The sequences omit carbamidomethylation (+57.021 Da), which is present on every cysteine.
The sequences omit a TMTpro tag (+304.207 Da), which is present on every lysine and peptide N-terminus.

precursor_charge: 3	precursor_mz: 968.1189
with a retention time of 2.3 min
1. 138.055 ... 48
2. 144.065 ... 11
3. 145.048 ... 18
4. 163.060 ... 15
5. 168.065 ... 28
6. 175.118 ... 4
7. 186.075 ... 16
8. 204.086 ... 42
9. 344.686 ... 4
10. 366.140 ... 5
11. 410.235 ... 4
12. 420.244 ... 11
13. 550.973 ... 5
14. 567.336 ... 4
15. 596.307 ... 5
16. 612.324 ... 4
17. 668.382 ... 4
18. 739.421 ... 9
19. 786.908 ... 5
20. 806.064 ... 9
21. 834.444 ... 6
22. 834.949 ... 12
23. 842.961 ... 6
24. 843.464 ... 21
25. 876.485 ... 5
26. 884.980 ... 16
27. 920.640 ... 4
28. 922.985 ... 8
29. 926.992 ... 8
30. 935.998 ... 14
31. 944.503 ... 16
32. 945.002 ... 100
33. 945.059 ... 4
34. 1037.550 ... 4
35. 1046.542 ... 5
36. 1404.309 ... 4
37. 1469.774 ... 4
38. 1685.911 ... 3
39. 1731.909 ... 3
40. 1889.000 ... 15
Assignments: 175.118 = y1 +R; 567.336 = y5; 668.382 = y6 +T; 739.421 = y7 +A; 420.244 = b1 +D; 138.055 = HexNAc fragment; 144.065 = HexNAc fragment; 168.065 = HexNAc-2H2O; 186.075 = HexNAc-H2O; 204.086 = HexNAc; 366.140 = HexHexNAc; 806.064 = Y4+++; 843.464 = Y0++; 945.002 = Y1++; 1046.542 = Y2++; 1685.911 = Y0; 1889.000 = Y1
ID: DN[+1216.4229]ATLQATLHAAR
How sure: high, 90%
Mods: an N-glycan of composition HexNAc2Hex5 on N2; Molecular formula: C111[13C]7H197N23[15N]2O58; Calculated monoisotopic mass: 2901.3410 Da; Precursor mass error: -2.1 ppm; Intensity explained: 66%; Bond coverage: 5 of 12; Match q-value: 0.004; Protein: Laminin subunit alpha-5 (LAMA5, O15230); Position in protein: 2422-2434; Organism: Homo sapiens; Measured neutral mass: 2901.335 Da; Stretches of unproven order: N2-Q6, L9-A12

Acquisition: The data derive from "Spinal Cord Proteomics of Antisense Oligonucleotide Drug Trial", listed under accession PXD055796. This sample is of Homo sapiens origin. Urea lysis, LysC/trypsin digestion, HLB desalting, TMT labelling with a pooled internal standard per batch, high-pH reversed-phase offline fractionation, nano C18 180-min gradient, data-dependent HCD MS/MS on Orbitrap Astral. Sample details: run type: fraction series; material: spinal cord tissue; extract: high-pH reversed-phase peptide fraction; fraction: 62. The proteins had been digested by trypsin. Recorded with HCD fragmentation (instrument: Orbitrap Astral).